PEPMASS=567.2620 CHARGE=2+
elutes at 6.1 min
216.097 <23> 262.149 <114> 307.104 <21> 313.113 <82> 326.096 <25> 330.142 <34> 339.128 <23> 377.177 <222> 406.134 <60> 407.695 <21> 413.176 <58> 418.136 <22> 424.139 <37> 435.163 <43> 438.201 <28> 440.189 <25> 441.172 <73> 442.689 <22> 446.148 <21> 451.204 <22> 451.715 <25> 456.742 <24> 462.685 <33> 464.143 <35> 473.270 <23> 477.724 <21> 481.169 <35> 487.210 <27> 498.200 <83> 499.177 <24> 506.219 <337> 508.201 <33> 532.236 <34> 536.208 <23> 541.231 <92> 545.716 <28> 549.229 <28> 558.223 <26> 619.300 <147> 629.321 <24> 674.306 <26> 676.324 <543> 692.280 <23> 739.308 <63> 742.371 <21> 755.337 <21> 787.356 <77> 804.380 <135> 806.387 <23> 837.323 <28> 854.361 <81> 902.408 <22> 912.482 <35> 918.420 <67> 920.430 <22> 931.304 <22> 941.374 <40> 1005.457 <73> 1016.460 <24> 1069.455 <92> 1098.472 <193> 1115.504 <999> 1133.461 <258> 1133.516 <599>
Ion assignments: 262.149 = y2 +SR, 377.177 = y3 +D, 506.219 = y4 +E, 619.300 = y5 +L, 676.324 = y6 +G, 804.380 = y7 +Q, 918.420 = y8 +N, 1005.457 = y9 +S, 216.097 = b2 +QS, 330.142 = b3 +N, 787.356 = y7-NH3, 451.204 = y8-NH3++, 313.113 = b3-NH3, 440.189 = b4-H2O, 441.172 = b4-NH3, 498.200 = b5-NH3, 854.361 = b8-H2O, 1133.516 = precursor
Ranking:
1. QSNQGLEDSR (secure)
Molecular formula: C43H72N16O20 | Monoisotopic mass: 1132.5109 Da | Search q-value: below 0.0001 | Protein's organism: Saccharomyces cerevisiae | Neutral mass: 1132.509 Da

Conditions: Sampled organism(s): Saccharomyces cerevisiae. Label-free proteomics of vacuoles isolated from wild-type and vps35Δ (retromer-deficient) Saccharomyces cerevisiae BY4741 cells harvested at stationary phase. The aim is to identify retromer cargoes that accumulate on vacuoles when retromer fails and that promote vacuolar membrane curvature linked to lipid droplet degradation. Sample details: strain: BY4741; material: isolated vacuoles; genotype: wild type; time: stationary phase. Protein cleavage by trypsin.